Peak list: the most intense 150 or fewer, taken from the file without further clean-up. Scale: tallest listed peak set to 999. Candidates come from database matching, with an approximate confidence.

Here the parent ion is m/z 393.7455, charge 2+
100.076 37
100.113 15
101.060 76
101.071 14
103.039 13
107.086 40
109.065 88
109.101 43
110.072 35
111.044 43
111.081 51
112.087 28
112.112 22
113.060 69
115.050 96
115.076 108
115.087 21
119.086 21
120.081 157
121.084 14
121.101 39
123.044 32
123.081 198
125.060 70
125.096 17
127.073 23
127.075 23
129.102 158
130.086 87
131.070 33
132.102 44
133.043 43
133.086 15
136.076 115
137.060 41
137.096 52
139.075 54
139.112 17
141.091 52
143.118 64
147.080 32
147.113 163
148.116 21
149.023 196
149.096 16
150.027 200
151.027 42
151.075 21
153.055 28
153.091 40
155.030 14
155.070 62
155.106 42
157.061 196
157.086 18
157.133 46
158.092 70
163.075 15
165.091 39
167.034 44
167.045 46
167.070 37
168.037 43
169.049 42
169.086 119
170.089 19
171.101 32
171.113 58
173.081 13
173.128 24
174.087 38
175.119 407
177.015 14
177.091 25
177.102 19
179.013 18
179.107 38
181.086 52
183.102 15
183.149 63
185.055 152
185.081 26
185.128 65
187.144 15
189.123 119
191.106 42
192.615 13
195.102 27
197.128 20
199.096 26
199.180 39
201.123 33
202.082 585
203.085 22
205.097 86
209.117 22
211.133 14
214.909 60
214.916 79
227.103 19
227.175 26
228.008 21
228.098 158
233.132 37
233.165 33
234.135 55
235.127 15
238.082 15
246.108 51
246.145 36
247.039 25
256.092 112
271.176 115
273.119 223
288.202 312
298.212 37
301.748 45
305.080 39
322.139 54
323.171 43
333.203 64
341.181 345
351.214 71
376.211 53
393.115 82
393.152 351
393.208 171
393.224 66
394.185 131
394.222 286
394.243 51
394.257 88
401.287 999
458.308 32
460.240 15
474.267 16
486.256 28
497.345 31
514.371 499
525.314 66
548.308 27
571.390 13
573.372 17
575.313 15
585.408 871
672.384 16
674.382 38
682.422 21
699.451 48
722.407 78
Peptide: SNALLLR
Posterior probability: 0.99
Competing matches: -
Modified residues: none
Cleavages seen: 6 of 6
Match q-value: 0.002
Protein match: Phosphoribosylformylglycinamidine synthase (PFAS, O15067)
Organism: Homo sapiens
Observed mass: 785.476 Da
Termini: one end was not made by the enzyme
Fragment matches: 175.119 y1; 288.202 y2; 401.287 y3; 514.371 y4; 585.408 y5; 699.451 y6; 202.082 b2; 273.119 b3; 158.092 y1-NH3; 271.176 y2-NH3; 497.345 y4-NH3; 682.422 y6-NH3; 185.055 b2-NH3; 256.092 b3-NH3; 174.087 a2; 157.133 int. AL-CO; 185.128 int. AL; 199.180 int. LL-CO; 227.175 int. LL; 298.212 int. ALL; 112.087 Imm-R-NH3; 203.085 b2 13C

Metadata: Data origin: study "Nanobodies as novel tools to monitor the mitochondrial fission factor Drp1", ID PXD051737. The sample analysed here came from Homo sapiens. The sample: strain: U2OS; material: cell lysate pull-down (bound fraction); extract: nanotrap immunoprecipitation. The proteins had been digested by trypsin. Instrument = Q Exactive HF. These are deconvoluted peaks, so an ion of higher charge, the precursor included, can appear at its 1+ m/z.